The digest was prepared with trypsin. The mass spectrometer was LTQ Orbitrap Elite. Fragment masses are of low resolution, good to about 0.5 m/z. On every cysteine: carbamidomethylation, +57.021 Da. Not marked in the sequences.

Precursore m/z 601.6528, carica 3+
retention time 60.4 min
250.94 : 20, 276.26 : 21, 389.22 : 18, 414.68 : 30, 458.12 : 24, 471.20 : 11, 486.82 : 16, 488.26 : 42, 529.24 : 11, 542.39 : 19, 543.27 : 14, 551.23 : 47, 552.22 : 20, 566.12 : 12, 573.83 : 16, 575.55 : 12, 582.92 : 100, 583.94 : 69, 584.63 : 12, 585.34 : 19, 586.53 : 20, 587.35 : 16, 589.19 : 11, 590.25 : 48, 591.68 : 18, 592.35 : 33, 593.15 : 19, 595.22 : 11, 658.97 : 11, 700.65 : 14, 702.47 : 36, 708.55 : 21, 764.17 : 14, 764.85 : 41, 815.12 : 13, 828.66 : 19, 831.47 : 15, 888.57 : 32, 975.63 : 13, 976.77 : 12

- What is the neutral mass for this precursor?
  1801.937 Da = 3 × (m/z − 1.00728).

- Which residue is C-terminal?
  Arginine [R].

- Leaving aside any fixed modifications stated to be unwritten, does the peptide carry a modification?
  Modifications to report: none.

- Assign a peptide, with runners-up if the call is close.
  DRFPALQSGEVDVLTR
How sure: 99%

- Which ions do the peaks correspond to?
  - 276.26: y2
- 389.22: y3
- 414.68: b7(2+)
- 486.82: b9(2+)
- 488.26: y9(2+) or y4
- 542.39: b10-H2O(2+)
- 551.23: b10(2+)
- 585.34: y5-H2O
- 702.47: y6
- 764.85: b14(2+)
- 815.12: b15(2+)
- 831.47: y7
- 888.57: y8
- 975.63: y9

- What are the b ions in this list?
  b7, b9, b10, b14 and b15.